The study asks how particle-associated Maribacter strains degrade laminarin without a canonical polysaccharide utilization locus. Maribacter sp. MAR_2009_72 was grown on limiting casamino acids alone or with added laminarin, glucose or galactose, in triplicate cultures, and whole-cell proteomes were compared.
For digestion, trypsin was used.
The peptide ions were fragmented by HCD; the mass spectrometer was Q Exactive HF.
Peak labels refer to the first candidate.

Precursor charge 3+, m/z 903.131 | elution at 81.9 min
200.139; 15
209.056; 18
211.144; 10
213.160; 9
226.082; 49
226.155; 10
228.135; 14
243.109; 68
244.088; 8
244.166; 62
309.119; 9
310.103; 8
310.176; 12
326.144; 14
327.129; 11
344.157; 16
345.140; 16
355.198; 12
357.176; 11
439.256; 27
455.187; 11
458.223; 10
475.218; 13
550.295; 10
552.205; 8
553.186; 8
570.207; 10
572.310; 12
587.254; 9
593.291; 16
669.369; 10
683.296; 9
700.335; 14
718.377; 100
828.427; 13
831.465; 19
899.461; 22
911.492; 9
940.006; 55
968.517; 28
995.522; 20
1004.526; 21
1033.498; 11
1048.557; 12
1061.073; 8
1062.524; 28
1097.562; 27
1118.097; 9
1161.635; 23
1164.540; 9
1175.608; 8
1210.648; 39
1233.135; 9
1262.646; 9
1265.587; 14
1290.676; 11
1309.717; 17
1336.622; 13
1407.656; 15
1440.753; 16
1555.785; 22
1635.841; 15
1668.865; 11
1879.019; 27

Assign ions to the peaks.
200.14 -> NI-CO internal; 211.14 -> PL internal; 213.16 -> VI internal; 226.08 -> b2-NH3; 226.16 -> y2-H2O; 228.14 -> NI internal; 243.11 -> b2; 244.17 -> y2; 326.14 -> b3-H2O; 327.13 -> b3-NH3; 344.16 -> b3; 345.14 -> TEN internal; 355.20 -> y3-H2O; 357.18 -> ENI internal; 439.26 -> PLLD internal; 455.19 -> b4-H2O; 458.22 -> TENI internal; 475.22 -> PTFE internal; 669.37 -> PLLDMV internal; 683.30 -> b6-NH3; 700.34 -> b6; 718.38 -> y6; 831.47 -> y7; 940.01 -> y16^2; 968.52 -> y8; 995.52 -> y17-H2O^2; 1004.53 -> y17^2; 1061.07 -> y18^2; 1097.56 -> y9; 1118.10 -> y19^2; 1210.65 -> y10; 1233.14 -> y21^2; 1309.72 -> y11; 1440.75 -> y12; 1555.79 -> y13; 1668.87 -> y14; 1879.02 -> y16

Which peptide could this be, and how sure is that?
NQTENIEPLLDMVIEHIPTFEPK - fairly confident
Probably mixed in: FSANFGYDLSENTSLYANAAYVYK, 3+, precursor 903.42. Ions: 310.18 -> y2; 572.31 -> y4; 828.43 -> y7; 899.46 -> y8; 1062.52 -> y9; 1175.61 -> y10; 1262.65 -> y11